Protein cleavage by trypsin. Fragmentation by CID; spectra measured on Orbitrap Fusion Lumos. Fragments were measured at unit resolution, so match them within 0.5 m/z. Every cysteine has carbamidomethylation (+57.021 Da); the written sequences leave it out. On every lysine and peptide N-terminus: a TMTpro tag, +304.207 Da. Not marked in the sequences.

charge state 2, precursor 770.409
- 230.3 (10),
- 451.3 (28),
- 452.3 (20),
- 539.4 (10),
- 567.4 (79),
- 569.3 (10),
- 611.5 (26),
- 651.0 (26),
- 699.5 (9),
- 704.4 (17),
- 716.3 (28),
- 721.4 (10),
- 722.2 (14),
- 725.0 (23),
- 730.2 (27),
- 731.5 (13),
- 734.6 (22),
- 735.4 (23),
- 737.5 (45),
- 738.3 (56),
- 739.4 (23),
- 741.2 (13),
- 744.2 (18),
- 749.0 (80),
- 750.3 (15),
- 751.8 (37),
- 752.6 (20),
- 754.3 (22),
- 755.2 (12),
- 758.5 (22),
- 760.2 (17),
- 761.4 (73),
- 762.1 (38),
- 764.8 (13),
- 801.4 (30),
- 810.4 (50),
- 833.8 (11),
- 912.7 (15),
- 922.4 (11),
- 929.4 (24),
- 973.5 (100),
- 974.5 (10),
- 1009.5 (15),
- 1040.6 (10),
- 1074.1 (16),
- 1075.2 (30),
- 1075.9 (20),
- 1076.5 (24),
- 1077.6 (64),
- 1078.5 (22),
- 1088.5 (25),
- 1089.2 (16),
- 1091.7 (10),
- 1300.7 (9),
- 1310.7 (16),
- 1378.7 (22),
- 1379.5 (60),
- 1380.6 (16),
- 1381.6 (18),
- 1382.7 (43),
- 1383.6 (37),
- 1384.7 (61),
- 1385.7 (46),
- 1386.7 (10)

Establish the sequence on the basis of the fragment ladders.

The neutral mass is 1538.803 Da for the 2+ precursor at m/z 770.409.

y series, read from the C-terminus, starting from water plus a proton (19.018):
y1 451.3: +432.3 = K(+304.21)
y2 611.5: +160.2 = C(+57.02)
y3 739.4: +127.9 = Q
y4 810.4: +71.0 = A
y5 973.5: +163.1 = Y
y6 1088.5: +115.0 = D
Subtracting the last y ion from MH+: 451.3 = F with the terminal +304.21

Take a proton (1.007) as the start and read the b series from the N-terminus:
b1 452.3: +451.3 = F with the terminal +304.21
b2 567.4: +115.1 = D
b4 801.4: +234.0 = a gap that fits A + Y, or F + S, or H + P, or M(+15.99) + S (order open)
b5 929.4: +128.0 = Q
Final b -> MH+ less water: 592.4 = a gap that fits C(+57.02) + K(+304.21) (order open)

Sequence matched: FDYAQCK (theoretical mass 1538.805 Da).

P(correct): 99%
Peak annotations: y1 (451.3), b1 (452.3), a2 (539.4), b2 (567.4), y2 (611.5), y3-H2O (721.4), y3 (739.4), parent-H2O^2+ (761.4), b4 (801.4), y4 (810.4), b5 (929.4), y5 (973.5), y5 13C (974.5), y6 (1088.5)